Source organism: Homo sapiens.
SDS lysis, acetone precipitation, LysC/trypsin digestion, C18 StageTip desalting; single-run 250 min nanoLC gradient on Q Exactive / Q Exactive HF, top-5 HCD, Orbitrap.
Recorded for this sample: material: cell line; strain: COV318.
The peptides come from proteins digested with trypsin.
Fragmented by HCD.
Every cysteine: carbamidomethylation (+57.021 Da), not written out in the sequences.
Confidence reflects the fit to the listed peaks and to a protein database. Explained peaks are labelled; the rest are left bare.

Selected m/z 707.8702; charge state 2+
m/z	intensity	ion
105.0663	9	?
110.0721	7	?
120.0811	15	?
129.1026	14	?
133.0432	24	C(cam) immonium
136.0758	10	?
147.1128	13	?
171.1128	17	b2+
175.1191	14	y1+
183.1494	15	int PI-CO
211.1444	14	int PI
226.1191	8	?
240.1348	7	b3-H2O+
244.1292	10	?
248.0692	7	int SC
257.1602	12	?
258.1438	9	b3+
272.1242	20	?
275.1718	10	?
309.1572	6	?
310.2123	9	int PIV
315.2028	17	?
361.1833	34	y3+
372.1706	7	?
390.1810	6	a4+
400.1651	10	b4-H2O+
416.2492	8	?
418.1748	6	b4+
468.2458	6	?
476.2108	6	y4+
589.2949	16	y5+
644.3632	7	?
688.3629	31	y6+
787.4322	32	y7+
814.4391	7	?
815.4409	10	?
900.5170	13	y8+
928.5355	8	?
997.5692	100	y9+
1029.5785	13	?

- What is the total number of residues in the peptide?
  It contains 13 residues.

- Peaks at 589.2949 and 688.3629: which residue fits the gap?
  The observed gap, 99.0680, agrees with the residue mass of valine (V), 99.0684.

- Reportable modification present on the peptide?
  Yes. Modification entry: deamidation on N10.

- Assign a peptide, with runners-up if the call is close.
  LGSCPIVVLN[Deamidated]GER (firm, 99%)

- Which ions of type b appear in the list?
  b2, b3 and b4.